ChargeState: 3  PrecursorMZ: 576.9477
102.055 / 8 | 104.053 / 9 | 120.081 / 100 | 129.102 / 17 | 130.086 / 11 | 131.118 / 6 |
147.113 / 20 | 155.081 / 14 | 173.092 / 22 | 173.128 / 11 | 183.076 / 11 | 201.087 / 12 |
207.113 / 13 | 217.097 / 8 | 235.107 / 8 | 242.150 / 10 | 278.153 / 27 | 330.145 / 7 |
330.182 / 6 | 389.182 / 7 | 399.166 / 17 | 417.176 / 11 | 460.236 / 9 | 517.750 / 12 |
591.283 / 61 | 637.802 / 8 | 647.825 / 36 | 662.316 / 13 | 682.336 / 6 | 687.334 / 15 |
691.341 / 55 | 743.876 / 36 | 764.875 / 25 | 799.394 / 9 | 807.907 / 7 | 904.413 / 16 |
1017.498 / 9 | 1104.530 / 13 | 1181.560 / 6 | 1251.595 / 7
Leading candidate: EAFSLFDRTPTGEMK
Conf.: confident, 99%
PTMs: none | Formula: C76H117N19O25S | Calculated mass: 1727.8189 Da | Share of listed intensity explained: 74% | Bonds covered: 9 of 14 | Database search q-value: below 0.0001 | Protein: Myosin light chain 4 (MYL4, P12829)
What each peak is:
102.055 / 8 (a1) | 104.053 / 9 (Imm-M) | 120.081 / 100 (Imm-F) | 129.102 / 17 (y1-H2O) | 130.086 / 11 (y1-NH3) | 131.118 / 6 (n/a) |
147.113 / 20 (y1) | 155.081 / 14 (n/a) | 173.092 / 22 (a2) | 173.128 / 11 (n/a) | 183.076 / 11 (b2-H2O) | 201.087 / 12 (b2) |
207.113 / 13 (internal FS-CO) | 217.097 / 8 (internal FS-H2O) | 235.107 / 8 (internal FS) | 242.150 / 10 (n/a) | 278.153 / 27 (y2) | 330.145 / 7 (b3-H2O) |
330.182 / 6 (n/a) | 389.182 / 7 (y3-H2O) | 399.166 / 17 (n/a) | 417.176 / 11 (b4-H2O) | 460.236 / 9 (y8(2+)) | 517.750 / 12 (y9(2+)) |
591.283 / 61 (y10(2+)) | 637.802 / 8 (n/a) | 647.825 / 36 (y11(2+)) | 662.316 / 13 (y6) | 682.336 / 6 (y12-H2O(2+)) | 687.334 / 15 (n/a) |
691.341 / 55 (y12(2+)) | 743.876 / 36 (n/a) | 764.875 / 25 (y13(2+)) | 799.394 / 9 (n/a) | 807.907 / 7 (n/a) | 904.413 / 16 (n/a) |
1017.498 / 9 (n/a) | 1104.530 / 13 (n/a) | 1181.560 / 6 (y10) | 1251.595 / 7 (n/a)

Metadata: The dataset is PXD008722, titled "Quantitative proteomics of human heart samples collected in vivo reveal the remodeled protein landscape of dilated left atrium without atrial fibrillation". Organism: Homo sapiens. Protease used: trypsin. How were the spectra acquired? On Q Exactive, using HCD.